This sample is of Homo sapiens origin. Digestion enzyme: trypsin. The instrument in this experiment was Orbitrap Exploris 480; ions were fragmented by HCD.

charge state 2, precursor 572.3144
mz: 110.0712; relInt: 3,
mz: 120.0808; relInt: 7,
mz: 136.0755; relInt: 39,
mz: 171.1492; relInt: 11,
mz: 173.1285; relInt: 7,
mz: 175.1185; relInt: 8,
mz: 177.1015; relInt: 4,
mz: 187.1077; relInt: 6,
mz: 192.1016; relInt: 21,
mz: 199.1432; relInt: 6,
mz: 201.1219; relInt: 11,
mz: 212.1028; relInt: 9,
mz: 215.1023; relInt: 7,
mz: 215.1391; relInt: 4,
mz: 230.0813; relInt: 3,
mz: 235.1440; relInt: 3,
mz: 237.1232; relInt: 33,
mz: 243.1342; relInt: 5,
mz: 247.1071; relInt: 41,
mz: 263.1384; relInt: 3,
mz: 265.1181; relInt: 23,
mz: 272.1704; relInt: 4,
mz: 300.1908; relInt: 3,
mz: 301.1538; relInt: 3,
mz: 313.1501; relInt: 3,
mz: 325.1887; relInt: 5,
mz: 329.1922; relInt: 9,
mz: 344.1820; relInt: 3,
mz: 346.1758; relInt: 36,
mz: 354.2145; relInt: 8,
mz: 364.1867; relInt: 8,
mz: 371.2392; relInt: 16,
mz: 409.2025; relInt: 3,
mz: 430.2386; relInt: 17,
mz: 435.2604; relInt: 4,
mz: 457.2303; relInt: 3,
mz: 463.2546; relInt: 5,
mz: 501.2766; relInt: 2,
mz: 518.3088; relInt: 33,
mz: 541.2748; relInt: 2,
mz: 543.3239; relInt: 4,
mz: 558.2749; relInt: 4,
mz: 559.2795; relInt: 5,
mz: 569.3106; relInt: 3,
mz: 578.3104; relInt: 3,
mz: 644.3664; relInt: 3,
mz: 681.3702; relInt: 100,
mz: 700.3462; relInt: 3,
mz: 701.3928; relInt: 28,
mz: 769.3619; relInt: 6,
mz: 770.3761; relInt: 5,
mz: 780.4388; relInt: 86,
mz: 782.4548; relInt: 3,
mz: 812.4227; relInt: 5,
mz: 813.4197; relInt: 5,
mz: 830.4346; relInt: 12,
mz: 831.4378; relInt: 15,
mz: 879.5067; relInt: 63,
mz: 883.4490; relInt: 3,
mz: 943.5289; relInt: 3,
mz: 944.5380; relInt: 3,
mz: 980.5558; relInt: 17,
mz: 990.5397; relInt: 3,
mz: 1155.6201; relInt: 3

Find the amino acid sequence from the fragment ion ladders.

Precursor record: m/z 572.3144 | charge 2+ | neutral mass 1142.614 Da.

The y ladder begins at 19.018 (water plus a proton) and is read from the C-terminus:
y1 175.1185: +156.1007 = R
y3 371.2392: +196.1207 = a gap, perhaps P + V
y4 518.3088: +147.0696 = F
y5 681.3702: +163.0614 = Y
y6 780.4388: +99.0686 = V
y7 879.5067: +99.0679 = V
y8 980.5558: +101.0491 = T
The whole peptide (MH+) lies 163.07 above the last y ion, matching Y

b series (read from the N-terminus; start 1.007, a proton):
b2 265.1181: +264.1108 = a gap, perhaps T + Y
b3 364.1867: +99.0686 = V
b4 463.2546: +99.0679 = V

What the steps support is YTVVYF{196.1207}R; they leave the rest open.

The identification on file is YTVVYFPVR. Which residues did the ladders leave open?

196.1207 = PV (calculated 196.121)
Whole peptide: calculated 1142.612 Da, measured 1142.614.

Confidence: 0.99
Fragment assignments: immonium F at 120.0808 | immonium Y at 136.0755 | int(VV-CO) at 171.1492 | int(TV-CO) at 173.1285 | y1 at 175.1185 | int(VV) at 199.1432 | int(TV) at 201.1219 | int(VY-CO) at 235.1440 | a2 at 237.1232 | b2-H2O at 247.1071 | int(VY) at 263.1384 | b2 at 265.1181 | int(TVV) at 300.1908 | b3-H2O at 346.1758 | y3-NH3 at 354.2145 | b3 at 364.1867 | y3 at 371.2392 | a4 at 435.2604 | b4 at 463.2546 | y4-NH3 at 501.2766 | y4 at 518.3088 | y5 at 681.3702 | y6 at 780.4388 | y7 at 879.5067 | y8 at 980.5558